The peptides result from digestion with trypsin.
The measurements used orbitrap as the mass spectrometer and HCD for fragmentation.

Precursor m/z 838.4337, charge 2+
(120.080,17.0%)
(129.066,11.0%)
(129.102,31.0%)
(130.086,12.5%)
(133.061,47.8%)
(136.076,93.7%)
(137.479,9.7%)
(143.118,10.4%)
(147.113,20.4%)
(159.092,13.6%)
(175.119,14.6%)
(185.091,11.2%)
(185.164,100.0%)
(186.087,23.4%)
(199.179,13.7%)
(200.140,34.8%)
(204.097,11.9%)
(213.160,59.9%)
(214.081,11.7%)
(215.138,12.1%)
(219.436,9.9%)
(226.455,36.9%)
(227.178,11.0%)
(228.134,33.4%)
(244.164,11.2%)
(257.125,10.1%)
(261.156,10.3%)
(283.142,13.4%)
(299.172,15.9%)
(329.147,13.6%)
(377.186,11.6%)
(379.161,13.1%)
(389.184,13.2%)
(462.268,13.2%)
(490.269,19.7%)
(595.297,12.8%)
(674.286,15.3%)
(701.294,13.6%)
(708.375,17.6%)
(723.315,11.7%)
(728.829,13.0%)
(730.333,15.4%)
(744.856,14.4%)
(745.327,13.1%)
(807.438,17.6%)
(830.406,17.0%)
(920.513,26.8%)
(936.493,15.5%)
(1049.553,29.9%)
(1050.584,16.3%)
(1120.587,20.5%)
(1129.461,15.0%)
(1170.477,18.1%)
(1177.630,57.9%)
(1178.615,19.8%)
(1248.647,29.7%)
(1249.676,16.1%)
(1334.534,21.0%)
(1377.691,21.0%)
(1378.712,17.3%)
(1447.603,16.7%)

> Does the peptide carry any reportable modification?
No.

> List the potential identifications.
1. VAQEAGAELVLTGFDR (0.99)

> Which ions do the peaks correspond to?
y11 (1177.630); y9 (1049.553); y12 (1248.647); y8 (920.513); y13 (1377.691); y10 (1120.587); y7 (807.438); y6 (708.375); imm(F) (120.080); b3 (299.172); y1 (175.119); y14-NH3++ (744.856); int(AQE) (329.147); a2 (143.118)

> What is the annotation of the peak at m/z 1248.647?
The peak at m/z 1248.647 belongs to y12, i.e. the last 12 residues (AGAELVLTGFDR), charge 1+.

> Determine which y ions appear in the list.
y1, y6, y7, y8, y9, y10, y11, y12 and y13.